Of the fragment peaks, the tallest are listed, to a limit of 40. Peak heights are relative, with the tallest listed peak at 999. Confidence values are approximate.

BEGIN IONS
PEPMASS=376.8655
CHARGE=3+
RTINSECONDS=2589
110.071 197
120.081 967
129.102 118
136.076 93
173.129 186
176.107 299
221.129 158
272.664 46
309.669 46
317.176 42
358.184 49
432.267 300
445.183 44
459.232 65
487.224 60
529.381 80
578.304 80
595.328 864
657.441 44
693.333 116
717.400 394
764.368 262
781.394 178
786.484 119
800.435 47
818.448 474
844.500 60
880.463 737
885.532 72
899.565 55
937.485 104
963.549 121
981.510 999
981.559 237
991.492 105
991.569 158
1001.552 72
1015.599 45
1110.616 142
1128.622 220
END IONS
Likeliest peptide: FTVADTRRY [very strong]
Modified residues: none | Explained intensity: 53% | Protein: Dedicator of cytokinesis protein 8 (DOCK8, Q8NF50) | Taxon: Homo sapiens | Residues whose order the peaks leave open: A4-D5, T6-Y9
Peak annotations: y4 = 595.328, y6 +AD = 781.394, y7 +V = 880.463, y8 +T = 981.510, y4-NH3 = 578.304, y5-NH3 = 693.333, y6-NH3 = 764.368, a2 = 221.129, Imm-F = 120.081, Imm-Y = 136.076

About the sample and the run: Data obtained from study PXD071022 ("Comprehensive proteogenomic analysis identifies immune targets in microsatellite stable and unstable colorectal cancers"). Taxon: Homo sapiens. Digestion protocol: none (no protease). Analysis was carried out on Orbitrap Ascend.